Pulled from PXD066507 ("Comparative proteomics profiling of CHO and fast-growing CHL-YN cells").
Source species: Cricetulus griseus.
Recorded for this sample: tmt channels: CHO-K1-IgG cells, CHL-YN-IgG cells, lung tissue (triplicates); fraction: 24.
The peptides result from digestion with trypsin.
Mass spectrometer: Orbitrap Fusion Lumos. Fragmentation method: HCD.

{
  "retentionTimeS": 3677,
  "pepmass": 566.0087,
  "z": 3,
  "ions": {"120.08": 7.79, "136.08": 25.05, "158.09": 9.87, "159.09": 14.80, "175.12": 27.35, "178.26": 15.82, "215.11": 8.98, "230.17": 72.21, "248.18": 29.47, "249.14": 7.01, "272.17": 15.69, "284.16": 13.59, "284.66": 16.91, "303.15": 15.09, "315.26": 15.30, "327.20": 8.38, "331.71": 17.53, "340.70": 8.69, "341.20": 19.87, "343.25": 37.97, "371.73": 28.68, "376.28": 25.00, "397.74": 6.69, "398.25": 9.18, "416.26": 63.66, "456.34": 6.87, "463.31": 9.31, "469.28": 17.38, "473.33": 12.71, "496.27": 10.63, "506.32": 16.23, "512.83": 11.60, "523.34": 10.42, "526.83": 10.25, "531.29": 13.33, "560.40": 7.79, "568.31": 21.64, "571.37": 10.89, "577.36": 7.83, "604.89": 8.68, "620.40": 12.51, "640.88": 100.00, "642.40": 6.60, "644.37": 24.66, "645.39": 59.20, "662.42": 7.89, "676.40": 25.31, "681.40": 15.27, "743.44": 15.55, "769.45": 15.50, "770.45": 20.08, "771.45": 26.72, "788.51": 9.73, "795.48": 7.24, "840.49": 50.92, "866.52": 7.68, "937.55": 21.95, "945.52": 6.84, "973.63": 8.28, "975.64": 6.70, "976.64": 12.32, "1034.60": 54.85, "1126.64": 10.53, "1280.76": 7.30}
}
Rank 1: [TMT6plex]-LYRPPPVLDALGR, probability 99%
Modified residues: a TMT 6/10/11-plex tag on the N-terminus
Molecular formula: C76[13C]4H131N20[15N]O19
Theoretical neutral mass: 1695.0035 Da
Error: +0.5 ppm
Share of listed intensity explained: 60%
Observed mass: 1695.004 Da
Labelled peaks: 640.88: b9++; 230.17: intact tag; 416.26: y4; 645.39: b3-NH3; 1034.60: y10; 840.49: y8; 343.25: b1; 371.73: b4-NH3++; 175.12: y1; 676.40: b10++; 136.08: imm. Y; 644.37: y6; 937.55: y9; 331.71: b3++; 469.28: y9++; 506.32: b2; 743.44: y7; 315.26: a1; 531.29: y5; 496.27: int(PVLDA); 526.83: b7++; 158.09: y1-NH3; 215.11: y2-NH3; 662.42: b3; 1280.76: b9